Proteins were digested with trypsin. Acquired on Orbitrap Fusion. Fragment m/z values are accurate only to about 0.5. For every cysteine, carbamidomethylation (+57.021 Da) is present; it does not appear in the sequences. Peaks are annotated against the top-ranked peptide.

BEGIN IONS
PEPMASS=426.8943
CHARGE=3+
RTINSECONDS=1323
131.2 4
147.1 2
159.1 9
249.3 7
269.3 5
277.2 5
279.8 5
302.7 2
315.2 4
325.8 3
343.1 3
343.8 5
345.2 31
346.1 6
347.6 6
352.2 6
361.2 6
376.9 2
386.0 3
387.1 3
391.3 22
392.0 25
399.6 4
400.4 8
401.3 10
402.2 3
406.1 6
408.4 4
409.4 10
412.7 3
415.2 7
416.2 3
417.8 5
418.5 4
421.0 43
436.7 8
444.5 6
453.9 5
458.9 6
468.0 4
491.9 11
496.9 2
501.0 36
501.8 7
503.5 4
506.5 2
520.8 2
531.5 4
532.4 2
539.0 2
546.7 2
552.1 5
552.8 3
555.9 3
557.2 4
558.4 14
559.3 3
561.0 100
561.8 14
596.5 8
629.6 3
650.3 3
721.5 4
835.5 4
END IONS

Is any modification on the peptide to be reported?
No modification to report.

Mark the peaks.
y1 +K at 147.1, y3 +PT at 345.2, y5 +NV at 558.4, y6(2+) +A at 315.2, y10(2+) at 561.0, y11(2+) +A at 596.5, b2 +SA at 159.1, b6 at 650.3, b7 +A at 721.5, b8 +N at 835.5, y11-H2O(3+) at 392.0, b8-H2O(2+) at 409.4, a2 at 131.2, p-H2O(3+) at 421.0, y5 M+1 at 559.3

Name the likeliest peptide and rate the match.
  SADKFTANVPTK, 0.99

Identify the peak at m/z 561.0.
m/z 561.0 is assigned as y10(2+), that is, the last 10 residues (DKFTANVPTK), charge 2+.

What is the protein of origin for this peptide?
MurNAc-LAA domain-containing protein (B2M23_07270, A0AAC9W2P0), residues 318 to 329.

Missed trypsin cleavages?
The peptide has 1, after K4.

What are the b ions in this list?
b2, b6, b7 and b8.